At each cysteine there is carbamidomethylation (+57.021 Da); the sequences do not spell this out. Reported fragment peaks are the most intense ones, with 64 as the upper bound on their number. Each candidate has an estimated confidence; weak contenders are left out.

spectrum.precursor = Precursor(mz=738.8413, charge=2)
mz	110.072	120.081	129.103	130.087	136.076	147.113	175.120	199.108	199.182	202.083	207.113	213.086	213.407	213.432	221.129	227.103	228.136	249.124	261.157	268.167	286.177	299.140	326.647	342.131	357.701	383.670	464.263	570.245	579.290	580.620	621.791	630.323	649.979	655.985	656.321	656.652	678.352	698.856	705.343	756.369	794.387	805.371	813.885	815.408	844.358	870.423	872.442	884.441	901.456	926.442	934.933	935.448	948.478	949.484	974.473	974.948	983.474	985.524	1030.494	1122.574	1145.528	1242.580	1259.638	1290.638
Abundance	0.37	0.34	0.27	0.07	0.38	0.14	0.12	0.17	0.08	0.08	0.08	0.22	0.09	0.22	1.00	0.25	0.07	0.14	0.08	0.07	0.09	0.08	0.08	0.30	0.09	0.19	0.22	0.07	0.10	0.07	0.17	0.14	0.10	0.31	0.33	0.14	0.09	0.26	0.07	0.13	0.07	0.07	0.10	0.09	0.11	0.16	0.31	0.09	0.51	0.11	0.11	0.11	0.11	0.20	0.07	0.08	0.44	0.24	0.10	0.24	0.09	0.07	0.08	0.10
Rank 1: FSPDEPVFRPDGN
Conf.: 0.85
Formula: C66H93N17O22
Calculated mass: 1475.6681 Da
Share of listed intensity explained: 14%
Protein match: Acta1 protein (dpp4, B5DDZ4)
Protein's organism: Danio rerio
Measured neutral mass: 1475.668 Da
Specificity: one end was not made by the enzyme
Order taken from the database: F1-S2, P6-V7, F8-N13
Marked peaks: Imm-F (120.081), a2 (207.113), y11++ (621.791), y6 (705.343), y8-NH3 (884.441), y8 (901.456), y9 (1030.494), y10 (1145.528), y11 (1242.580)

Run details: Species of origin: Danio rerio. Experimental condition: material: gastrointestinal tract. The proteins were cleaved with trypsin. The instrument was Q Exactive HF, and the fragmentation method was HCD.